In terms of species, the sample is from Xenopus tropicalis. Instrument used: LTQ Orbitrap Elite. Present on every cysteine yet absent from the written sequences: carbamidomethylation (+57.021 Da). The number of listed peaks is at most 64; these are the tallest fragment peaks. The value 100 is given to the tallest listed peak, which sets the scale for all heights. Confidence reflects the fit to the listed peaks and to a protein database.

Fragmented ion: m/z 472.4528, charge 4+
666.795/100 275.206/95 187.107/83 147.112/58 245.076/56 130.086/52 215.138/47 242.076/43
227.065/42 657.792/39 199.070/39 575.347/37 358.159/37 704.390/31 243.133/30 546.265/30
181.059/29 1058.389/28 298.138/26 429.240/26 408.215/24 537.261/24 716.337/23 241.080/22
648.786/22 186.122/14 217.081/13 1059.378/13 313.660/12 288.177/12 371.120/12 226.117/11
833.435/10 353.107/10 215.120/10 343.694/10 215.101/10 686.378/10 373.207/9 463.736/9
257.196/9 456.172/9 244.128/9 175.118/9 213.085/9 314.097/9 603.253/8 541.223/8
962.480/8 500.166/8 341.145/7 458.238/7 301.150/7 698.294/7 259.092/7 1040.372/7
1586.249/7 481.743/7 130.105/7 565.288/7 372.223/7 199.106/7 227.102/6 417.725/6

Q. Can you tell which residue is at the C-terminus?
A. It is lysine (K).

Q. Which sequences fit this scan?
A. IEDVGS[Phospho]DEEEEGKDKK (near certain)

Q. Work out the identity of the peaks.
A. y(1)-NH3 (130.086) | y(1) (147.112) | int(GK) (186.122) | y(3)-NH3 2+ (187.107) | int(DV) (215.101) | a(2) (215.138) | int(ED-CO) (217.081) | int(ED-H2O) (227.065) | int(EE-H2O) (241.080) | b(2) (243.133) | int(KD) (244.128) | int(ED) (245.076) | y(2)-H2O (257.196) | int(EE) (259.092) | y(2) (275.206) | y(5) 2+ (288.177) | int(GKD) (301.150) | y(6)-H2O 2+ (343.694) | b(3) (358.159) | y(3)-H2O (372.223) | y(3)-NH3 (373.207) | y(7)-H2O 2+ (408.215) | int(GKDK) (429.240) | y(8) 2+ (481.743) | y(9)-H2O 2+ (537.261) | y(9) 2+ (546.265) | y(5) (575.347) | y(12)-H3PO4 2+ (666.795) | y(6)-H2O (686.378) | b(7)-H3PO4 (698.294) | y(6) (704.390) | y(13)-H3PO4 2+ (716.337) | y(7) (833.435) | y(8) (962.480)

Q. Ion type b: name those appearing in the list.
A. b2 and b3.

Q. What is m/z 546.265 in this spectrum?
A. m/z 546.265 is labelled y(9) 2+, which refers to the last 9 residues (EEEEGKDKK), charge 2+.

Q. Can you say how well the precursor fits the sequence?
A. The calculated m/z is 472.4530, so the error is -0.5 ppm.

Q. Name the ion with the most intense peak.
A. The m/z 666.795 peak is y(12)-H3PO4 2+, meaning the last 12 residues (GSDEEEEGKDKK), charge 2+ after loss of phosphoric acid.